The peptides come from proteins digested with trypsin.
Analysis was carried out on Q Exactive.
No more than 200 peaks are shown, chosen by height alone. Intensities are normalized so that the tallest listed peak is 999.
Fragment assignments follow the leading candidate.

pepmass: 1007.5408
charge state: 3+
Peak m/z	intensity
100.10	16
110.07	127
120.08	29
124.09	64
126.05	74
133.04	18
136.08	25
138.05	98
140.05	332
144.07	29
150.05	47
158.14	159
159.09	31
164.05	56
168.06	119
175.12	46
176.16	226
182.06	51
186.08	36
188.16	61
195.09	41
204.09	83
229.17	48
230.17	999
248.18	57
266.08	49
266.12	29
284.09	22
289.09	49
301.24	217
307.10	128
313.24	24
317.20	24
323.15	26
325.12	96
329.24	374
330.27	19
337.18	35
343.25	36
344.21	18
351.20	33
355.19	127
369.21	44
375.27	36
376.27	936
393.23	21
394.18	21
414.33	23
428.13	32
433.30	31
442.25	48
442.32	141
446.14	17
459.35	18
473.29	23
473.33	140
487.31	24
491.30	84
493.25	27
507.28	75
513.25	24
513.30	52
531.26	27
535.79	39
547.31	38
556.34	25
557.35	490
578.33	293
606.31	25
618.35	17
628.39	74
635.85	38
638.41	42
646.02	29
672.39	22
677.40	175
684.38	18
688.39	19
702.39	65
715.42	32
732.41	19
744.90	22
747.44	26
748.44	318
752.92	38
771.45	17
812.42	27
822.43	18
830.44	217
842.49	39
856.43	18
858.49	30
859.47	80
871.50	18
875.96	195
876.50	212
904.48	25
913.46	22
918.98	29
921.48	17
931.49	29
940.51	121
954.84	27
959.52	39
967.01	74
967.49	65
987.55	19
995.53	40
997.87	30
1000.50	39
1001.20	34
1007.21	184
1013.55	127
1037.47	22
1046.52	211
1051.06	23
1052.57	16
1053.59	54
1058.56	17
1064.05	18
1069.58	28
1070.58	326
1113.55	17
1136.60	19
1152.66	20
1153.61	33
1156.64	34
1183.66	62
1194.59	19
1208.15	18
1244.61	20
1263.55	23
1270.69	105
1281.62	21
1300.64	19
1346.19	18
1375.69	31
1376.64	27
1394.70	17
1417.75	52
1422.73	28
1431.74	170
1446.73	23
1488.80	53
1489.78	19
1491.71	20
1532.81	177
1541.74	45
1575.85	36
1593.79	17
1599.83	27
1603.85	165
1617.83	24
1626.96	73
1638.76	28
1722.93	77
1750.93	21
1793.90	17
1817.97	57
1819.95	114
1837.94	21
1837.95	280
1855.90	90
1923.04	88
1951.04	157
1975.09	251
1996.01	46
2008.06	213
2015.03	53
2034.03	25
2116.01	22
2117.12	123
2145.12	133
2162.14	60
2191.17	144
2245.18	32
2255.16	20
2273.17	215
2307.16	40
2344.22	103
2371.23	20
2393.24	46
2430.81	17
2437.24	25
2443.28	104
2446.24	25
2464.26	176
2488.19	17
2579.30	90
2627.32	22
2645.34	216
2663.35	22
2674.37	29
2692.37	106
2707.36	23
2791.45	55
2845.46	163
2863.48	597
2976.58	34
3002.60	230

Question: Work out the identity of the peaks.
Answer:
| m/z | ion |
|---|---|
| 376.27 | y1 |
| 491.30 | y2 |
| 578.33 | y3 |
| 677.40 | y4 |
| 748.44 | y5 |
| 876.50 | y6 |
| 1013.55 | y7 |
| 507.28 | y7++ |
| 1070.58 | y8 |
| 535.79 | y8++ |
| 1183.66 | y9 |
| 1270.69 | y10 |
| 635.85 | y10++ |
| 1417.75 | y11 |
| 1488.80 | y12 |
| 744.90 | y12++ |
| 1617.83 | y13 |
| 1975.09 | y14 |
| 2191.17 | y16 |
| 1153.61 | y17++ |
| 2393.24 | y18 |
| 2464.26 | y19 |
| 2579.30 | y20 |
| 2692.37 | y21 |
| 329.24 | b1 |
| 442.32 | b2 |
| 557.35 | b3 |
| 628.39 | b4 |
| 715.42 | b5 |
| 830.44 | b6 |
| 931.49 | b7 |
| 1046.52 | b8 |
| 702.39 | b9++ |
| 1532.81 | b10 |
| 1603.85 | b11 |
| 1750.93 | b12 |
| 875.96 | b12++ |
| 1837.95 | b13 |
| 1951.04 | b14 |
| 2008.06 | b15 |
| 2145.12 | b16 |
| 2273.17 | b17 |
| 2344.22 | b18 |
| 2443.28 | b19 |
| 2645.34 | b21 |
| 473.29 | y2-H2O |
| 858.49 | y6-H2O |
| 859.47 | y6-NH3 |
| 1052.57 | y8-H2O |
| 1599.83 | y13-H2O |
| 2446.24 | y19-H2O |
| 2674.37 | y21-H2O |
| 1819.95 | b13-H2O |
| 967.01 | b14-H2O++ |
| 1064.05 | b16-H2O++ |
| 2255.16 | b17-H2O |
| 2627.32 | b21-H2O |
| 301.24 | a1 |
| 414.33 | a2 |
| 1575.85 | a11 |
| 1722.93 | a12 |
| 1923.04 | a14 |
| 2117.12 | a16 |
| 2245.18 | a17 |
| 195.09 | int GH |
| 266.12 | int HQ |
| 323.15 | int GHQ |
| 394.18 | int GHQA |
| 487.31 | int K(+229.16)E |
| 110.07 | H immonium |
| 120.08 | F immonium |
| 230.17 | whole tag |

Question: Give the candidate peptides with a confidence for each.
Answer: (+229.16)-VLDASDTDK(+229.16)EAFSIGHQAVSDK(+229.16)
P(correct): 99%

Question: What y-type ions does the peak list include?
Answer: y1, y2, y3, y4, y5, y6, y7, y8, y9, y10, y11, y12, y13, y14, y16, y17, y18, y19, y20 and y21.

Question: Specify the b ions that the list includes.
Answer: b1, b2, b3, b4, b5, b6, b7, b8, b9, b10, b11, b12, b13, b14, b15, b16, b17, b18, b19 and b21.

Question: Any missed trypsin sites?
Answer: Cleavage did not occur after K9; the total is 1.